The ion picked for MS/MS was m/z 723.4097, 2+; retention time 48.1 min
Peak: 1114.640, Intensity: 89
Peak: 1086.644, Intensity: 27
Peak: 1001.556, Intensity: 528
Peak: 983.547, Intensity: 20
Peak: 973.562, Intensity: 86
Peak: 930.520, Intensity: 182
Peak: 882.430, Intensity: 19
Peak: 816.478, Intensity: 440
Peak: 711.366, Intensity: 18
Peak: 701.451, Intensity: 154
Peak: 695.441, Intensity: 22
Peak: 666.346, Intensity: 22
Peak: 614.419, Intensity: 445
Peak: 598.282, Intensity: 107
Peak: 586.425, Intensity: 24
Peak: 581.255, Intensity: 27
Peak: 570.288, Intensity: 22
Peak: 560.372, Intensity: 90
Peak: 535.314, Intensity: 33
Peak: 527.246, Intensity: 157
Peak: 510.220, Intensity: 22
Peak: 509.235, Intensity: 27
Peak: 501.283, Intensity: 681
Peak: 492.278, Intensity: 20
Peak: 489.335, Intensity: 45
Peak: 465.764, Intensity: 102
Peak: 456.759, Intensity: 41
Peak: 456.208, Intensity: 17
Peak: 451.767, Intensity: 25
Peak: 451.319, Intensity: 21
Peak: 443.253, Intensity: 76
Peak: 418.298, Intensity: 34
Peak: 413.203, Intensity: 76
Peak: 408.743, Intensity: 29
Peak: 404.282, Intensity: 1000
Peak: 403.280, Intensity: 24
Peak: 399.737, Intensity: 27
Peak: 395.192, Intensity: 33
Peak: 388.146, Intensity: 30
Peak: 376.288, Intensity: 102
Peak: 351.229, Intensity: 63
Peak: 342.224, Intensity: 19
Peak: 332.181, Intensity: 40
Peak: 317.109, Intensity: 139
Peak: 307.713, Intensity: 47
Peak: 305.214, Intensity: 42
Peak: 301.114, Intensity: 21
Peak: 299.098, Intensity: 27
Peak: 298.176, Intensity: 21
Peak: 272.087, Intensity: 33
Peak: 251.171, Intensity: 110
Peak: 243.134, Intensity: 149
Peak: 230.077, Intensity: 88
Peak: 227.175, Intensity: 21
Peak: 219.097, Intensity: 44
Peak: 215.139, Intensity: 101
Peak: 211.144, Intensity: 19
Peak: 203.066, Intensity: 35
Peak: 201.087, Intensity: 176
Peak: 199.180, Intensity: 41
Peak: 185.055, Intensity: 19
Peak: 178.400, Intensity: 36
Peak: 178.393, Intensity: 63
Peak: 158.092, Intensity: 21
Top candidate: (+304.21)-VPLSDNAIIEA
Confidence in the match: 99%
Alternative assignments: none in contention
Molecular formula: C58[13C]7H109N13[15N]2O21
Calculated mass: 1444.8098 Da
Mass error: -3.4 ppm
Matched intensity: 70%
Fragment annotation: 219.097 = y2; 332.181 = y3; 404.282 = b1; 614.419 = b3; 701.451 = b4; 816.478 = b5; 930.520 = b6; 1001.556 = b7; 1114.640 = b8; 201.087 = y2-H2O; 983.547 = b7-H2O; 376.288 = a1; 586.425 = a3; 973.562 = a7; 1086.644 = a8; 185.055 = int. SD-H2O; 199.180 = int. II-CO; 203.066 = int. SD; 211.144 = int. PL; 215.139 = int. IE-CO; 227.175 = int. II; 230.077 = int. DN; 243.134 = int. IE; 298.176 = int. PLS; 299.098 = int. SDN-H2O; 301.114 = int. DNA; 317.109 = int. SDN; 388.146 = int. SDNA; 413.203 = int. PLSD; 527.246 = int. PLSDN; 598.282 = int. PLSDNA; 305.214 = intact tag

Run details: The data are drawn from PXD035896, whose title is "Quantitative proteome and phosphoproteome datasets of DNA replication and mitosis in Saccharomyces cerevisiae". Sample from Saccharomyces cerevisiae. Sample conditions: strain: W303; material: cells; genotype: wild type; medium: YEPD (yeast extract, peptone, glucose); method: TMT isobaric labelling. Proteins were cut into peptides with trypsin. Fragment ions were generated by HCD.